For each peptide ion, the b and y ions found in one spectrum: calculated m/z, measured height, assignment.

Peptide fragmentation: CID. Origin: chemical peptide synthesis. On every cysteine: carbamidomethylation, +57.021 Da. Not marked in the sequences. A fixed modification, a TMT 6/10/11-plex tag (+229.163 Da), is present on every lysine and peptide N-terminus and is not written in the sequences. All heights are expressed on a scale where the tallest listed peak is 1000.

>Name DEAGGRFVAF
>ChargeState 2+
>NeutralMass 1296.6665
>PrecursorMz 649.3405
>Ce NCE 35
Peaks
237.123/80 (y2);345.197/660 (b1);377.206/10 (y7++);408.214/660 (b6++);474.240/630 (b2)
481.748/360 (b7++);483.260/10 (y4);531.282/600 (b8++);545.277/260 (b3);566.801/1000 (b9++)
602.298/150 (b4);639.361/70 (y5);659.320/130 (b5);696.383/80 (y6);753.404/250 (y7)
815.421/50 (b6);824.441/760 (y8);953.484/770 (y9);962.489/20 (b7);1061.558/60 (b8)
1132.595/30 (b9)
$$$$

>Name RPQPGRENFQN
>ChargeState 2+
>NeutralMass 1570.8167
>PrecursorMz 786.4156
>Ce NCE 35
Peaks
386.271/270 (b1);461.283/100 (b6++);525.804/160 (b7++);582.825/150 (b8++);611.383/110 (b3)
651.273/20 (y5);656.360/130 (b9++);708.435/120 (b4);720.389/1000 (b10++);765.457/170 (b5)
921.558/30 (b6);961.449/80 (y8);1186.560/460 (y10)
$$$$

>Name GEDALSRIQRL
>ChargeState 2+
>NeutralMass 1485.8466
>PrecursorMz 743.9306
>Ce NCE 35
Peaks
287.192/10 (b1);416.234/100 (b2);478.804/60 (y8++);479.761/90 (b7++);529.346/30 (y4)
531.261/480 (b3);536.303/30 (b8++);600.333/60 (b9++);602.298/30 (b4);678.383/1000 (b10++)
685.447/20 (y5);715.382/40 (b5);802.414/10 (b6);956.600/250 (y8);958.516/60 (b7)
1071.600/50 (b8);1199.658/30 (b9);1200.670/30 (y10)
$$$$

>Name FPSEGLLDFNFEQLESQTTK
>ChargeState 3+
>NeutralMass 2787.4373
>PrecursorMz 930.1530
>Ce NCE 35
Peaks
353.718/21 (y4++);376.276/745 (y1);377.239/489 (b1);474.291/21 (b2);477.323/745 (y2)
518.298/43 (y7++);561.323/106 (b3);578.371/979 (y3);582.327/64 (y8++);646.848/21 (y9++)
690.366/213 (b4);706.430/362 (y4);720.383/43 (y10++);747.387/128 (b5);777.404/106 (y11++)
793.462/1000 (y5);850.938/64 (y12++);860.472/404 (b6);908.452/660 (y13++);922.504/192 (y6)
964.994/43 (y14++);973.556/702 (b7);1035.588/234 (y7);1050.047/21 (y16++);1088.583/489 (b8)
1158.084/85 (y18++);1163.647/149 (y8);1235.651/575 (b9);1292.690/85 (y9);1349.694/298 (b10)
1439.758/21 (y10);1496.762/255 (b11);1625.805/234 (b12);1753.864/106 (b13);1866.948/64 (b14)
1995.990/43 (b15)
$$$$

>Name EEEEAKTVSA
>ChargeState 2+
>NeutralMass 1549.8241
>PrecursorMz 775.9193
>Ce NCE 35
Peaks
359.213/110 (b1);377.203/10 (y4);467.774/30 (y7++);488.255/170 (b2);587.821/510 (b6++)
596.817/30 (y9++);617.298/180 (b3);638.345/560 (b7++);687.879/1000 (b8++);731.396/530 (b9++)
734.461/100 (y5);746.341/290 (b4);805.498/210 (y6);817.378/90 (b5);934.541/160 (y7)
1063.583/160 (y8);1174.636/40 (b6);1192.626/150 (y9);1374.752/10 (b8)
$$$$

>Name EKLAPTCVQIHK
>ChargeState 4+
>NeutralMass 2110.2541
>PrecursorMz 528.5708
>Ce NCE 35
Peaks
257.171/370 (y2++);313.713/100 (y3++);359.213/80 (b1);376.276/430 (y1);377.742/100 (y4++)
404.564/20 (y8+++);415.281/80 (b3++);427.276/40 (y5++);450.800/630 (b4++);499.326/20 (b5++)
507.292/50 (y6++);513.335/900 (y2);549.850/120 (b6++);557.816/20 (y7++);579.336/270 (b11+++)
585.023/450 (y11+++);606.342/140 (y8++);626.419/260 (y3);629.865/800 (b7++);641.861/20 (y9++)
679.399/490 (b8++);698.403/20 (y10++);743.429/1000 (b9++);754.477/70 (y4);799.971/150 (b10++)
900.592/40 (b4)
$$$$

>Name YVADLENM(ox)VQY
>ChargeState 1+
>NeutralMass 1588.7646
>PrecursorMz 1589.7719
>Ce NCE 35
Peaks
492.302/80 (b2);563.339/110 (b3);678.366/1000 (b4);791.450/330 (b5);912.413/20 (y7)
920.493/710 (b6);1034.536/580 (b7);1098.477/20 (y9);1181.571/560 (b8);1197.546/20 (y10)
1280.639/830 (b9);1408.698/910 (b10)
$$$$

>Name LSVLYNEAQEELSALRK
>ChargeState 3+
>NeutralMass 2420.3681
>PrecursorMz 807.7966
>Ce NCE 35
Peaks
343.254/219 (b1);358.753/31 (y4++);376.276/297 (y1);402.269/78 (y5++);430.286/188 (b2)
458.811/250 (y6++);523.332/219 (y7++);529.355/359 (b3);532.377/31 (y2);587.853/94 (y8++)
642.439/625 (b4);645.461/47 (y3);651.883/109 (y9++);687.401/531 (y10++);716.498/359 (y4)
751.922/359 (y11++);890.476/562 (y13++);916.614/203 (y6);919.545/141 (b6);947.018/641 (y14++)
996.552/312 (y15++);1023.557/109 (b16++);1040.068/1000 (y16++);1045.657/125 (y7);1048.588/281 (b7)
1119.625/156 (b8);1174.699/78 (y8);1247.683/47 (b9);1302.758/31 (y9);1373.795/62 (y10)
1376.726/78 (b10);1502.838/31 (y11);1505.769/47 (b11);1616.880/31 (y12);1618.853/47 (b12)
1779.944/31 (y13)
$$$$

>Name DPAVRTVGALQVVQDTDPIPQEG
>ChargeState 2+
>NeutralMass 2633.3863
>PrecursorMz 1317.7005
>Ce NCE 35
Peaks
430.193/140 (y4);442.250/10 (b2);513.287/10 (b3);612.355/30 (b4);640.330/80 (y6)
669.391/60 (b11++);718.925/50 (b12++);755.357/20 (y7);768.457/80 (b5);832.488/30 (b14++)
856.405/20 (y8);869.504/40 (b6);890.002/270 (b15++);940.526/60 (b16++);968.573/40 (b7)
971.432/30 (y9);998.039/1000 (b17++);1012.026/20 (y19++);1025.594/30 (b8);1046.565/150 (b18++)
1096.631/60 (b9);1099.490/30 (y10);1103.107/470 (b19++);1145.605/40 (y22++);1151.634/30 (b20++)
1198.559/30 (y11);1209.715/80 (b10);1215.663/70 (b21++);1280.184/120 (b22++);1337.774/30 (b11)
1436.842/90 (b12);1535.911/120 (b13);1663.969/60 (b14);1778.996/140 (b15);1880.044/30 (b16)
1995.071/260 (b17)
$$$$